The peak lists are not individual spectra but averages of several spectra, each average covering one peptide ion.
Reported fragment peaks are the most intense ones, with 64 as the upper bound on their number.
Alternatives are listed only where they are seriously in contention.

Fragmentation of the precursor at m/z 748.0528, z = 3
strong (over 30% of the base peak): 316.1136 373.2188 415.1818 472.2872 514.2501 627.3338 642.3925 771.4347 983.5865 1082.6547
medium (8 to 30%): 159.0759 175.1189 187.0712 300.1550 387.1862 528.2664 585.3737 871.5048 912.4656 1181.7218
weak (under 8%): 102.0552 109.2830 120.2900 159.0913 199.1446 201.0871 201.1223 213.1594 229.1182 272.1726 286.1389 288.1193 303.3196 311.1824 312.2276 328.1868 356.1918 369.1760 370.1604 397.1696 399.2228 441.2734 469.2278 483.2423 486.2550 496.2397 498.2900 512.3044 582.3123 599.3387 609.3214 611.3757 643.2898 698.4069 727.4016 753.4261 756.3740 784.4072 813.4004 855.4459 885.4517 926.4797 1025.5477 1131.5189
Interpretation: GMWVDDKWILITGNNLNPR [90%]
PTMs: none
Elemental formula: C101H156N28O28S
Backbone bonds with an ion: 5 of 18
Fragment assignments: imm. W at 159.0913, y1 at 175.1189, y2 at 272.1726, y7 at 784.4072, y8 at 885.4517, b9 at 1131.5189

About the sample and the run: Organism of origin: Escherichia coli. Fragmentation = HCD.